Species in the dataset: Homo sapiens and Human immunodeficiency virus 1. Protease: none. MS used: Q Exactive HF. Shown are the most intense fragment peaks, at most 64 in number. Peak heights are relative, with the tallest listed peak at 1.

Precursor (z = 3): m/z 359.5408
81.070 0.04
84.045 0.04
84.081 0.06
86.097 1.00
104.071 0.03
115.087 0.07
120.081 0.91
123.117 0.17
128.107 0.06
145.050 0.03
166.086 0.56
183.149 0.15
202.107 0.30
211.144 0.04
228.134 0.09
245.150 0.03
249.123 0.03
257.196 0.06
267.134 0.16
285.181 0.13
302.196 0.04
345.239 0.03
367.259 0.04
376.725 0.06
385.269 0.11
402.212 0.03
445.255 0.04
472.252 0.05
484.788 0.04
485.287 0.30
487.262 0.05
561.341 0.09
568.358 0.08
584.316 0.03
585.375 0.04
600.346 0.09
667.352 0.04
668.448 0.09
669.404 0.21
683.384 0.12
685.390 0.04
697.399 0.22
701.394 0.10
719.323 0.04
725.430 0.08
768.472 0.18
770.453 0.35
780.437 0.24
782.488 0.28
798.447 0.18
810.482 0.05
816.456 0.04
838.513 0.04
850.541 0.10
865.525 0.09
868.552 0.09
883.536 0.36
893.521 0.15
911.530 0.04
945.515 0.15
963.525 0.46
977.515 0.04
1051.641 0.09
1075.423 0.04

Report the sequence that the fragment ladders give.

Precursor neutral mass is 1075.601 Da (m/z 359.5408, charge state 3+).

The y ladder begins at 19.018 (water plus a proton) and is read from the C-terminus:
y1 166.086: +147.068 = F
y2 267.134: +101.048 = T
y ion 963.525: +696.391 = a gap of unknown composition
Going from the last y ion to the whole peptide (MH+): 113.08 = L/I

b ions, from the N-terminus, starting at a proton (1.007):
b ion 472.252: +471.245 = a gap of unknown composition
b ion 600.346: +128.094 = K
b ion 697.399: +97.053 = P
b ion 810.482: +113.083 = L/I
b ion 911.530: +101.048 = T
MH+ - H2O - last b ion: 147.07 = F

Joining the ladders at b 472.252 and y 963.525: 358.16 = a gap of unknown composition

So far the sequence reads L{358.16}KPLTF, with masses in place of the unread parts. Any L could be I.

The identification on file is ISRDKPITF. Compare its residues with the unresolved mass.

358.16 Da is SRD, whose residues add up to 358.160.
Peptide mass: 1075.603 Da (calculated).

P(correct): 95%
Alternative assignments: RDLSKPLTF, probability 5%
Identified fragments (best match): imm(L/I) = 86.10 | imm(F) = 120.08 | y(1) = 166.09 | y(8) = 963.53 | a(8) = 883.54 | a(7) = 782.49 | b(6) = 697.40 | a(6) = 669.40 | y(2) = 267.13 | y(8)-H2O = 945.52 | internal-PI-CO = 183.15 | b(8)-H2O = 893.52 | b(5) = 600.35 | imm(K-NH3) = 84.08 | b(4) = 472.25 | internal-SRDK = 487.26 | b(7) = 810.48 | internal-PI = 211.14 | b(8) = 911.53 | y(2)-H2O = 249.12